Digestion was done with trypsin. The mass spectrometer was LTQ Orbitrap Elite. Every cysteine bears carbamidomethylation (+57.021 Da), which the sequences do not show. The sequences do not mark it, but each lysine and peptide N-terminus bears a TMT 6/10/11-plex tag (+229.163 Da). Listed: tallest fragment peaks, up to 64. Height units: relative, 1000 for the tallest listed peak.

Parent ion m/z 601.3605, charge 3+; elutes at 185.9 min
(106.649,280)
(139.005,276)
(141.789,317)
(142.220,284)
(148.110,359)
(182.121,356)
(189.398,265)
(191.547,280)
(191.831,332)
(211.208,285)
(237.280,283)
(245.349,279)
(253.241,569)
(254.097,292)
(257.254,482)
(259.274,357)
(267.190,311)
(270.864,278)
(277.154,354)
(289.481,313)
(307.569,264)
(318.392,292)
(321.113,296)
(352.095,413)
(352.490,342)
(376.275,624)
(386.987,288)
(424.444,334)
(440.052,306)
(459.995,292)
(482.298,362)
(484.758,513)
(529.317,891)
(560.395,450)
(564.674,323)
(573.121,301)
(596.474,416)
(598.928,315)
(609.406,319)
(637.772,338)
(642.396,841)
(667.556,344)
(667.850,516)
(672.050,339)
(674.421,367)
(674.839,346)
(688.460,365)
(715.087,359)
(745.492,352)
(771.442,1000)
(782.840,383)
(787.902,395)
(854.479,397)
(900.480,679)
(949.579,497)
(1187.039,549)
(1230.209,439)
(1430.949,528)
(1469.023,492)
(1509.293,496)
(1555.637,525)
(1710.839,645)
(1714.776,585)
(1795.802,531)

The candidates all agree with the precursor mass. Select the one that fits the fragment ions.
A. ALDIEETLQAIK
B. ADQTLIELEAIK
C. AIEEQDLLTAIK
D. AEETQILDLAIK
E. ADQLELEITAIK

Answer: A

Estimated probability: 0.99
Peak labels:
376.275	y_1
560.395	y_3
688.460	y_4
529.317	b_3
642.396	b_4
771.442	b_5
900.480	b_6